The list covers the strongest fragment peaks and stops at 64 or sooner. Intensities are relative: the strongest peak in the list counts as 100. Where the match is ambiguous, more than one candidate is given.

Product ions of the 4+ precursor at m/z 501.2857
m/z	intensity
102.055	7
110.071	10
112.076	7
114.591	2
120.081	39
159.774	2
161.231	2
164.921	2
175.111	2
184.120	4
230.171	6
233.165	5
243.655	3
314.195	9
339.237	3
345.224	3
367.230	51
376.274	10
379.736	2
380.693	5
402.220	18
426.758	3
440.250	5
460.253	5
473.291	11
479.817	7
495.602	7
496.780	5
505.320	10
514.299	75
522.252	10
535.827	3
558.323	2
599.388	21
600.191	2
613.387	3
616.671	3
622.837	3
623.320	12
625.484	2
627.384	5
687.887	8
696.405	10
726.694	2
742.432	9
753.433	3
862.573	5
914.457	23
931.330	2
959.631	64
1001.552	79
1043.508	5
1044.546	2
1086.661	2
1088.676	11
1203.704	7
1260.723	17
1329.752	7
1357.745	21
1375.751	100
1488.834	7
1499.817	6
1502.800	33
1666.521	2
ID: [TMT6plex]-HFIS[Formyl]GDEPK[TMT6plex]EK[TMT6plex] (confidence 75%)
Neutral mass: 2001.114 Da
Marked peaks: 1375.751 y8, 514.299 b2, 959.631 y4, 367.230 b1, 120.081 imm(F), 914.457 b6, 599.388 a3, 1357.745 y8-18, 1260.723 y7, 1088.676 y5, 376.274 y1, 505.320 y2, 110.071 imm(H), 522.252 b7^2, 314.195 b3^2, 1488.834 y9, 102.055 imm(E), 1203.704 y6, 230.171 whole tag, 627.384 b3, 496.780 parent-18^4, 862.573 y3, 1043.508 b7, 184.120 b1^2, 339.237 a1

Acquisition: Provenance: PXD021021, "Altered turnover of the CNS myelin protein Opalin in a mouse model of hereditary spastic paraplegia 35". The sample analysed here came from Mus musculus. The digest was prepared with trypsin. Recorded on LTQ Orbitrap Velos. The software merged each recognised isotope cluster into one peak at charge 1.